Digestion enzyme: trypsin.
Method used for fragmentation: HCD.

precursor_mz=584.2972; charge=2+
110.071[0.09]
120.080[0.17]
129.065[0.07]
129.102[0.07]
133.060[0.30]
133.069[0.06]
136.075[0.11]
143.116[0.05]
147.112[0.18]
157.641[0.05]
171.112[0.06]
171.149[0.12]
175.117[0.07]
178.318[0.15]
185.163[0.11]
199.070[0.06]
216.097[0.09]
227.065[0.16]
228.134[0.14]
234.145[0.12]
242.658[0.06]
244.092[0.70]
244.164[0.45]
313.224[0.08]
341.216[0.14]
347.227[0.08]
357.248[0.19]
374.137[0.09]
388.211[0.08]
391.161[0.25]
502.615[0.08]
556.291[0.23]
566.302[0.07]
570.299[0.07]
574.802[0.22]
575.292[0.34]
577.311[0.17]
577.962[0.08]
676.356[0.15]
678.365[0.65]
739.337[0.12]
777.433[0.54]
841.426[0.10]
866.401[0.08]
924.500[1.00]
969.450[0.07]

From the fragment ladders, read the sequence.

Precursor at m/z 584.2972 and 2+, hence neutral mass 1166.580 Da.

The y ions, taken from the C-terminus, build up from water plus a proton (19.018):
y1 147.112: +128.094 = K
y2 234.145: +87.033 = S
y3 347.227: +113.082 = L/I
y5 577.311: +230.084 = tentatively E + T, order unknown
y6 678.365: +101.054 = T
y7 777.433: +99.068 = V
y8 924.500: +147.067 = F
MH+ - last y ion: 243.09 = tentatively D + Q, or E + N, or G + W, order unknown

b series, N-terminal residue first, counted from a proton (1.007):
b2 244.092: +243.085 = tentatively D + Q, or E + N, or G + W, order unknown
b3 391.161: +147.069 = F

Sequence with mass gaps: [243.085]FVT[230.084]LSK. Leu and Ile weigh the same, so both are written L.

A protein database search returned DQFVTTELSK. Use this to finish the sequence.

243.085 = DQ (calculated 243.086)
230.084 = TE (calculated 230.090)
The whole peptide comes to 1166.582 Da, against 1166.580 measured.

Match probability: 99%
Interpreted peaks: 120.080 = immonium F, 129.102 = y1-H2O, 147.112 = y1, 216.097 = a2, 227.065 = b2-NH3, 234.145 = y2, 244.092 = b2, 347.227 = y3, 374.137 = b3-NH3, 391.161 = b3, 575.292 = p-H2O^2+, 577.311 = y5, 678.365 = y6, 777.433 = y7, 924.500 = y8